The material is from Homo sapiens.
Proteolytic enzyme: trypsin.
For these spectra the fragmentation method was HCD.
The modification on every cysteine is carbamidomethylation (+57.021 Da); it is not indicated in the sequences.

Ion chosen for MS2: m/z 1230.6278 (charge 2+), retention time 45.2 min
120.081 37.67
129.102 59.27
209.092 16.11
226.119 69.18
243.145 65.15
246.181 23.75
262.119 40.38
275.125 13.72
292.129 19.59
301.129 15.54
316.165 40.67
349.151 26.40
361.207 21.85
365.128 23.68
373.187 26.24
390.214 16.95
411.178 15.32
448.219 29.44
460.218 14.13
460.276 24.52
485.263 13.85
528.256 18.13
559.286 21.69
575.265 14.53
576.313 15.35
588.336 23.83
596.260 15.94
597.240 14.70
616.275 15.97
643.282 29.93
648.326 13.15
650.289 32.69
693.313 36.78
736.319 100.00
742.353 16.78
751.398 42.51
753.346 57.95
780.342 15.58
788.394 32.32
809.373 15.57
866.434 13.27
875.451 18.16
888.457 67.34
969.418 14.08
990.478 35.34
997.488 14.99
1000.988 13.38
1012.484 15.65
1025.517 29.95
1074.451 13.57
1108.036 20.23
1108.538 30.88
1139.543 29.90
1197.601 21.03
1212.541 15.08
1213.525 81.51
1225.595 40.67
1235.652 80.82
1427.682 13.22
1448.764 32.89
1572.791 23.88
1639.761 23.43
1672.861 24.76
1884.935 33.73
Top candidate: VSFNKPDSHGGVPIHHYQVDVK
Confidence: 99%
PTMs: none; Elemental formula: C111H166N32O32; Precursor error: +2.6 ppm; Backbone bonds with an ion: 12 of 21; Species: Homo sapiens
Annotated peaks:
120.081 37.67 imm(F)
129.102 59.27 y1-H2O
209.092 16.11 ?
226.119 69.18 ?
243.145 65.15 ?
246.181 23.75 y2
262.119 40.38 ?
275.125 13.72 ?
292.129 19.59 ?
301.129 15.54 ?
316.165 40.67 b3-H2O
349.151 26.40 internal SFN
361.207 21.85 y3
365.128 23.68 ?
373.187 26.24 ?
390.214 16.95 internal FNK
411.178 15.32 ?
448.219 29.44 b4
460.218 14.13 ?
460.276 24.52 y4
485.263 13.85 internal PIHH
528.256 18.13 internal HYQV
559.286 21.69 b5-NH3
575.265 14.53 ?
576.313 15.35 b5
588.336 23.83 y5
596.260 15.94 ?
597.240 14.70 ?
616.275 15.97 ?
643.282 29.93 ?
648.326 13.15 internal PIHHY
650.289 32.69 ?
693.313 36.78 ?
736.319 100.00 ?
742.353 16.78 ?
751.398 42.51 y6
753.346 57.95 ?
780.342 15.58 ?
788.394 32.32 b7
809.373 15.57 ?
866.434 13.27 ?
875.451 18.16 ?
888.457 67.34 y7
969.418 14.08 ?
990.478 35.34 ?
997.488 14.99 ?
1000.988 13.38 b18++
1012.484 15.65 b9
1025.517 29.95 y8
1074.451 13.57 ?
1108.036 20.23 b20++
1108.538 30.88 b20++ isotope
1139.543 29.90 ?
1197.601 21.03 a12
1212.541 15.08 ?
1213.525 81.51 ?
1225.595 40.67 b12
1235.652 80.82 y10
1427.682 13.22 ?
1448.764 32.89 y13
1572.791 23.88 b15
1639.761 23.43 ?
1672.861 24.76 y15
1884.935 33.73 y17